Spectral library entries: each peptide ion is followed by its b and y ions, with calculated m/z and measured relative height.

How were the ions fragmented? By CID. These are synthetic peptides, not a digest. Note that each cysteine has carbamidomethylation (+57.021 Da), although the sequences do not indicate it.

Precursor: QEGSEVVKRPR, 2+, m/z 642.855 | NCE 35
258.1085 1 b2; 272.1717 32 y2; 377.7560 15 y6++; 428.2728 22 y3; 429.2218 8 b8++; 442.2773 2 y7++;
485.7932 11 y8++; 507.2724 1 b9++; 514.3040 100 y9++; 555.7988 18 b10++; 556.3678 35 y4; 655.4362 7 y5;
729.3414 3 b7; 754.5046 15 y6; 883.5472 4 y7; 970.5792 3 y8; 1013.5374 14 b9; 1027.6007 5 y9;
1110.5902 7 b10

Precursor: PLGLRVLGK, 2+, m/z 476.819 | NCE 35
147.1128 3 y1; 204.1343 11 y2; 211.1441 15 b2; 268.1656 6 b3; 269.1790 1 b5++; 286.6976 1 y5++;
317.2183 5 y3; 318.7132 3 b6++; 343.2396 1 y6++; 371.7503 12 y7++; 375.2552 4 b7++; 381.2496 3 b4;
403.7660 2 b8++; 416.2867 3 y4; 428.2924 26 y8++; 537.3508 5 b5; 572.3879 12 y5; 636.4191 6 b6;
685.4719 5 y6; 742.4934 100 y7; 749.5032 27 b7; 806.5247 16 b8; 855.5775 17 y8

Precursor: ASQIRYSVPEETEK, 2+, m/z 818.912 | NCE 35
276.1554 2 y2; 287.1350 1 b3; 377.2031 10 y3; 400.2191 1 b4; 416.2083 1 y7++; 453.2456 1 b8++;
501.7720 1 b9++; 506.2457 10 y4; 541.2560 1 y9++; 556.3202 6 b5; 566.2933 1 b10++; 630.8146 1 b11++;
635.2883 2 y5; 675.8486 2 y11++; 681.3384 1 b12++; 719.3835 4 b6; 732.3410 77 y6; 739.8779 3 y12++;
745.8597 1 b13++; 783.3939 2 y13++; 806.4155 9 b7; 831.4094 3 y7; 905.4839 100 b8; 918.4415 5 y8;
1002.5367 2 b9; 1081.5048 5 y9; 1131.5793 20 b10; 1237.6060 2 y10; 1260.6219 18 b11; 1350.6899 1 y11;
1361.6696 7 b12; 1478.7485 1 y12; 1490.7122 12 b13

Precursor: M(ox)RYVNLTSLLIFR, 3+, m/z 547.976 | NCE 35
161.5973 1 y2++; 175.1190 7 y1; 218.1394 1 y3++; 234.1072 1 b3++; 304.1438 1 b2; 322.1874 24 y2;
331.2234 3 y5++; 340.6629 2 b5++; 374.7394 8 y6++; 397.2049 12 b6++; 425.2633 13 y7++; 435.2714 57 y3;
447.7287 30 b7++; 467.2071 2 b3; 491.2448 20 b8++; 538.8268 100 y9++; 548.3555 2 y4; 566.2755 4 b4;
588.3610 2 y10++; 604.3288 66 b10++; 660.8708 42 b11++; 661.4396 42 y5; 680.3185 5 b5; 734.4050 8 b12++;
747.9432 1 y12++; 748.4716 22 y6; 793.4025 7 b6; 849.5193 7 y7; 894.4502 4 b7; 962.6033 1 y8;
981.4822 3 b8; 1076.6462 1 y9; 1094.5663 1 b9; 1207.6504 1 b10

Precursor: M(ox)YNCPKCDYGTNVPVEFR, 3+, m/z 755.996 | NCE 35
226.1186 1 y3++; 275.6528 1 y4++; 311.1060 2 b2; 322.1874 4 y2; 324.1792 2 y5++; 373.7134 1 y6++;
405.6673 1 b6++; 425.1489 2 b3; 430.7349 1 y7++; 451.2299 2 y3; 481.2587 4 y8++; 509.7694 1 y9++;
550.2984 3 y4; 585.1796 7 b4; 591.3011 2 y10++; 624.7277 7 b9++; 647.3511 100 y5; 653.2385 4 b10++;
682.2324 1 b5; 703.7623 11 b11++; 728.8299 11 y12++; 746.4196 8 y6; 760.7838 4 b12++; 792.8774 3 y13++;
858.8444 1 b14++; 860.4625 9 y7; 908.3786 2 b15++; 961.5101 2 y8; 970.3580 4 b7; 972.8999 3 b16++;
978.4406 2 y16++; 1018.5316 7 y9; 1085.3849 3 b8; 1181.5950 1 y10; 1248.4482 2 b9; 1296.6219 1 y11;
1305.4697 1 b10; 1406.5173 1 b11; 1584.7476 1 y13; 1619.6287 2 b13

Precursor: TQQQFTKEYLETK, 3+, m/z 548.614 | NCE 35
189.1052 1 y3++; 230.1135 13 b2; 248.1605 11 y2; 327.1789 1 y5++; 358.1721 1 b3; 377.2031 2 y3;
391.7002 1 y6++; 431.7245 1 b7++; 455.7477 4 y7++; 486.2307 1 b4; 490.2871 4 y4; 496.2458 1 b8++;
506.2715 4 y8++; 577.7775 1 b9++; 579.8057 6 y9++; 633.2991 2 b5; 643.8350 10 y10++; 653.3505 5 y5;
707.8643 100 y11++; 734.3468 2 b6; 771.8936 6 y12++; 782.3931 6 y6; 910.4880 1 y7; 991.4843 1 b8;
1011.5357 1 y8; 1154.5476 1 b9; 1158.6041 1 y9; 1267.6317 1 b10; 1286.6627 1 y10

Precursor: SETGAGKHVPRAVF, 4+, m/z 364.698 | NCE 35
166.0863 18 y1; 217.0819 12 b2; 256.7927 1 b8+++; 265.1547 1 y2; 275.8292 1 y7+++; 289.8155 2 b9+++;
295.1765 8 y5++; 318.1296 1 b3; 318.5275 1 y8+++; 322.1664 1 b10+++; 336.1918 3 y3; 337.5347 2 y9+++;
344.7107 5 y6++; 380.2209 2 y11+++; 384.6854 9 b8++; 413.2401 3 y7++; 413.9034 100 y12+++; 430.9019 68 b13+++;
434.2196 5 b9++; 446.1881 1 b5; 456.9176 11 y13+++; 477.2876 1 y8++; 482.7460 1 b10++; 492.2929 1 y4;
503.2096 1 b6; 505.7983 3 y9++; 541.3169 2 y10++; 560.7965 1 b11++; 569.8276 3 y11++; 589.3456 19 y5;
596.3151 1 b12++; 620.3515 1 y12++; 631.3046 1 b7; 684.8727 1 y13++; 688.4141 1 y6; 768.3635 1 b8;
825.4730 1 y7; 867.4319 1 b9

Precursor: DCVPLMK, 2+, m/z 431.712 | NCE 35
147.1128 5 y1; 276.0649 50 b2; 278.1533 4 y2; 294.1829 1 y5++; 374.1982 7 y6++; 375.1333 20 b3;
391.2374 2 y3; 472.1860 1 b4; 488.2901 89 y4; 585.2701 2 b5; 587.3585 100 y5; 716.3106 10 b6;
747.3892 1 y6

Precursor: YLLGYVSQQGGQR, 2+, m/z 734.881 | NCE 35
277.1547 14 b2; 303.1775 2 y2; 337.1725 1 y6++; 360.1990 7 y3; 390.2387 6 b3; 417.2205 27 y4;
430.2227 1 y8++; 447.2602 4 b4; 511.7543 3 y9++; 540.2651 2 y10++; 545.2791 26 y5; 596.8071 49 y11++;
610.3235 20 b5; 653.3491 3 y12++; 673.3376 20 y6; 709.3920 41 b6; 760.3696 100 y7; 796.4240 6 b7;
859.4380 67 y8; 924.4825 10 b8; 1022.5014 19 y9; 1052.5411 12 b9; 1079.5228 48 y10; 1109.5626 5 b10;
1166.5841 2 b11; 1192.6069 14 y11; 1294.6426 5 b12; 1305.6909 1 y12

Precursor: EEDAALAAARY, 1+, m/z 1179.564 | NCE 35
338.1823 1 y2; 374.1194 1 b3; 409.2194 1 y3; 445.1565 1 b4; 480.2565 2 y4; 516.1936 1 b5;
551.2936 2 y5; 629.2777 1 b6; 664.3777 2 y6; 700.3148 2 b7; 735.4148 3 y7; 771.3519 2 b8;
806.4519 100 y8; 842.3890 2 b9; 921.4789 22 y9; 998.4902 29 b10; 1050.5215 14 y10